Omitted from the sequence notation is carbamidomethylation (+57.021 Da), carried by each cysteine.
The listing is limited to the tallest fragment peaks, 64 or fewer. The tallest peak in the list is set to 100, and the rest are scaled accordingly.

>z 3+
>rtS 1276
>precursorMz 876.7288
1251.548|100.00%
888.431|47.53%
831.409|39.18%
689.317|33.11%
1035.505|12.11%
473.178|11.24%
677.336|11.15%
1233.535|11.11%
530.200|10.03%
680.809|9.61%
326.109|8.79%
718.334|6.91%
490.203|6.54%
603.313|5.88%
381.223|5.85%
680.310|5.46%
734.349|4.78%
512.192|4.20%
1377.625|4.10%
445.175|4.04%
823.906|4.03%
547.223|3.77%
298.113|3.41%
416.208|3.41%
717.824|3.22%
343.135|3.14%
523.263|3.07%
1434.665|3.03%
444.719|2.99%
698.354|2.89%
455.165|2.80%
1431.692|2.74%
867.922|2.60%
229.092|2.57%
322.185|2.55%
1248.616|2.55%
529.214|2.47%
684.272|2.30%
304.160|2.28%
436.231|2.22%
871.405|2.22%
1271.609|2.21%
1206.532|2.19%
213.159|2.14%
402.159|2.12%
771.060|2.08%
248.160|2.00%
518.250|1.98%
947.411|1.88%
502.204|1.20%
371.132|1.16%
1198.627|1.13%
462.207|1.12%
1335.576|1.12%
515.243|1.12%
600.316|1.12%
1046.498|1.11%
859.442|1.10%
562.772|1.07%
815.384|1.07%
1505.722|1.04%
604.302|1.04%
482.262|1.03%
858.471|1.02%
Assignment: (+43.01)-GRGGNFGFGDSRGGGGNFGPGPGSNFR
Probability correct: 0.90
Molecular formula: C111H158N40O36; Theoretical neutral mass: 2627.1762 Da; Error: -4.4 ppm; Share of listed intensity explained: 69%; Source protein: Heterogeneous nuclear ribonucleoproteins A2/B1 (HNRNPA2B1, P22626); Location: 202-228; Order not fixed by the main ion series: G1-G7, F8-R12, G13-N17, P22-G23, F26-R27
What each peak is:
229.09: internal GGN
322.19: y2
416.21: y8^2
436.23: y3
444.72: y9^2
518.25: y10^2
523.26: y4
677.34: y6
680.31: y15-H2O^2
680.81: y15-NH3^2
689.32: b7
734.35: y7
831.41: y8
871.41: y9-NH3
888.43: y9
1035.51: y10
1233.54: b12-H2O
1251.55: b12
1377.63: y15

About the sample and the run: The material is from Homo sapiens. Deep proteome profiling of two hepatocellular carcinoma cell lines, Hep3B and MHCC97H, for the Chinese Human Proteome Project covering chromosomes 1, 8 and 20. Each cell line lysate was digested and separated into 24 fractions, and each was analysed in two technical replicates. Sample details: run type: fraction series; strain: Hep3B; material: cells; health: hepatocellular carcinoma; method: Q Exactive, data-dependent LC-MS/MS; fraction: fraction 4. The data were collected using HCD fragmentation.